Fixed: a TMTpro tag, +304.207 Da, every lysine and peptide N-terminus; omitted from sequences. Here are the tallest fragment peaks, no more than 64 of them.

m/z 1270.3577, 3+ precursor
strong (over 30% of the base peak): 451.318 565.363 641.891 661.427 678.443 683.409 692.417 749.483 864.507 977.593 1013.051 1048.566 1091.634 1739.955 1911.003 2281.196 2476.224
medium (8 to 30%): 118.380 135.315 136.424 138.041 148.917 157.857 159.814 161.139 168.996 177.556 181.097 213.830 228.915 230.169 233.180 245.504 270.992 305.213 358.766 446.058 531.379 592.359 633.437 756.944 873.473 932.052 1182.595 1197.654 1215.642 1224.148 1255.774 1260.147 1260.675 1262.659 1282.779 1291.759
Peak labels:
  451.318 y1
  565.363 y2
  678.443 y3
  749.483 y4
  864.507 y5
  977.593 y6
  1091.634 y7
  1291.759 y9
  661.427 b3
  592.359 b9^2
  1282.779 b10
  641.891 b10^2
  692.417 b11^2
  1224.148 b21^2
  683.409 b11-H2O^2
  756.944 b12-H2O^2
  633.437 a3
  305.213 cleaved tag
Best candidate: RTVPPAVTGVTFLSGGQSEEEASINLN[Deamidated]AINK (high)
PTMs: deamidation on N27
Chemical formula: C154[13C]14H276N40[15N]4O55
Theoretical neutral mass: 3808.0504 Da
Intensity explained: 47%
Backbone bonds with an ion: 13 of 30
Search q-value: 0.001
From protein: Fructose-bisphosphate aldolase A (Aldoa, P05064)
Measured neutral mass: 3808.051 Da

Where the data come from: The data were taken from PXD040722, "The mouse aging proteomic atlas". The specimen is from Mus musculus. The sample: strain: C57BL/6J; genotype: wild type; mixed in run: ages 6, 15, 24 and 30 months. The peptides come from proteins digested with trypsin. Instrument for these spectra: Orbitrap Fusion Lumos.